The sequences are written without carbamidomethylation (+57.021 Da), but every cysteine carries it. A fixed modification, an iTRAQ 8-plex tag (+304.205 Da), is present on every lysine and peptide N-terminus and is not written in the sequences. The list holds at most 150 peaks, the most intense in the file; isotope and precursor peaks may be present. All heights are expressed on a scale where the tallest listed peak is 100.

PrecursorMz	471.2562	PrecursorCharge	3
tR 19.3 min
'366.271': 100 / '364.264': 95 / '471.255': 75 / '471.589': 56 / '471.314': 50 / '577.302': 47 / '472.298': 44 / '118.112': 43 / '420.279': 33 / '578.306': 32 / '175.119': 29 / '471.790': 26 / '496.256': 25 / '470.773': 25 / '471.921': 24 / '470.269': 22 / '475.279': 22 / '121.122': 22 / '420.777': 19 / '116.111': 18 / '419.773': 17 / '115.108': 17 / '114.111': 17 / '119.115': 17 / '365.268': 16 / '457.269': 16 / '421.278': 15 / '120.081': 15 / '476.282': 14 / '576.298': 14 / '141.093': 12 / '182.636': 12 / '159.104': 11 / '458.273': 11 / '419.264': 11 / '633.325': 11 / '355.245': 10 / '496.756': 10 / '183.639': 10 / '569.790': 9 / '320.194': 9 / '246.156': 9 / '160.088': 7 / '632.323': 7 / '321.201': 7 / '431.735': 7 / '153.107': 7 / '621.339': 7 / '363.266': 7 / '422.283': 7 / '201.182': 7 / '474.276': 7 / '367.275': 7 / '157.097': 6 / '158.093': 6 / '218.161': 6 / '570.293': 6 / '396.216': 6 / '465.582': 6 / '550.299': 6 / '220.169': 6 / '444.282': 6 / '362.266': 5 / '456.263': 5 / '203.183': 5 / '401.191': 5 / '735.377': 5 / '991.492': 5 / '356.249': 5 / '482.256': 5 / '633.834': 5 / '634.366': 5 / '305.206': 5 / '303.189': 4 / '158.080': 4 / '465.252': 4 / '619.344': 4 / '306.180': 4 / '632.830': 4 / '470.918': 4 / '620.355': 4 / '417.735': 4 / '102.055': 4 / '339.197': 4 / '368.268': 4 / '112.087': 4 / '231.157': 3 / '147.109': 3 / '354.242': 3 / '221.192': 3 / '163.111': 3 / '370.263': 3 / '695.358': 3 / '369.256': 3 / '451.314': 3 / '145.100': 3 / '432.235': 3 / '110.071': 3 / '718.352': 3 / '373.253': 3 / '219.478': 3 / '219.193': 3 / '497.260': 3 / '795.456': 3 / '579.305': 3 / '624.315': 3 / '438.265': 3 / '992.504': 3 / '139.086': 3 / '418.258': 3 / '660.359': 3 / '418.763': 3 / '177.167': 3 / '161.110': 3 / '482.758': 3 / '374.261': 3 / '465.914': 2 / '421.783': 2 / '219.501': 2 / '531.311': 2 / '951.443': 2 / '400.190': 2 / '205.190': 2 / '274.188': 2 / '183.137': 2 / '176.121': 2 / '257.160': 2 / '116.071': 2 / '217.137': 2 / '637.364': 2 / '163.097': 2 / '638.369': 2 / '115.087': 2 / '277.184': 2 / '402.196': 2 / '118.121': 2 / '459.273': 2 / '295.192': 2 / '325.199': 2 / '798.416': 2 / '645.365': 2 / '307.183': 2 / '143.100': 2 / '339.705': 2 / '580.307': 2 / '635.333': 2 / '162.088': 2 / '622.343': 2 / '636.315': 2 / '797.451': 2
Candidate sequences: {"RSENAEFVR": "99%"}
Molecular formula: C53[13C]7H98N19[15N]O19
Precursor error: -3.9 ppm
Backbone bonds with an ion: 7 of 8
Protein: Uncharacterized protein (C7M84_001968, A0A423TS89)
Specificity: one end was not made by the enzyme
Annotated peaks: parent 3+ 471.255 | parent 3+ M+1 471.589 | reporter ion 118.112 | y1 175.119 | b6 2+ 496.256 | parent 3+ M+2 471.921 | reporter ion 121.122 | reporter ion 116.111 | reporter ion 115.108 | reporter ion 114.111 | reporter ion 119.115 | b6 2+ M+1 496.756 | b7 2+ 569.790 | b5 2+ 431.735 | y5 621.339 | y1-NH3 158.093 | b7 2+ M+1 570.293 | b4 2+ 396.216 | parent-NH3 3+ 465.582 | y4 550.299 | y6 735.377 | b6 991.492 | parent-H2O 3+ 465.252 | immonium E 102.055 | b3 2+ 339.197 | immonium R-NH3 112.087 | b1 2+ 231.157 | b5 2+ M+1 432.235 | y6-NH3 718.352 | b6 2+ M+2 497.260 | b6 M+1 992.504 | b3-NH3 660.359 | parent-NH3 3+ M+1 465.914 | b2-NH3 531.311 | y8 951.443 | y2 274.188 | y1 M+1 176.121 | y2-NH3 257.160 | reporter ion 118.121 | y5 M+1 622.343

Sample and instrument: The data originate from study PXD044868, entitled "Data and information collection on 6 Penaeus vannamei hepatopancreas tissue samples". Sample species: Penaeus vannamei. Conditions of this sample: material: hepatopancreas; treatment: white spot syndrome virus infection; time: 12 h post infection. The digestion used trypsin. Measured on Q Exactive HF.